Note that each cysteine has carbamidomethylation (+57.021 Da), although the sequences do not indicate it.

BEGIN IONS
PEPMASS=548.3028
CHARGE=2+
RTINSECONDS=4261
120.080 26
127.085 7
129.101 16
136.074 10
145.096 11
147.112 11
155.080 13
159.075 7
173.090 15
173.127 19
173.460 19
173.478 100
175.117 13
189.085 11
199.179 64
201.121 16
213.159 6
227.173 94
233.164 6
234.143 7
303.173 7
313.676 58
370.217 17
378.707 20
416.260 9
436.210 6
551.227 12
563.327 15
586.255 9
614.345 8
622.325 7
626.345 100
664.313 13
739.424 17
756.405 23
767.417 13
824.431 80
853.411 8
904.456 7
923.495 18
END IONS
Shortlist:
#1 ATVGGFFLAGR | 99%
Modifications: none; Molecular formula: C51H78N14O13; Matched intensity: 24%; Order not shown by the fragments: A1-T2, G5-F6, A9-G10
Annotated peaks: 824.431 y_8+; 120.080 imm. F; 923.495 y_9+; 173.090 b_2+; 563.327 y_5+; 767.417 y_7+; 175.117 y_1+; 155.080 b_2-H2O+; 145.096 a_2+; 416.260 y_4+; 303.173 y_3+

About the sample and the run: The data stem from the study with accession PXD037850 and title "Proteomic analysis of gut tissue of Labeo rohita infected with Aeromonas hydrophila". The sample was prepared from Labeo rohita. Sample conditions: material: intestine tissue; treatment: vehicle (PBS injection); time: 48 hours post infection. Proteins were subjected to digestion with trypsin. Data were collected with HCD fragmentation on Orbitrap Fusion.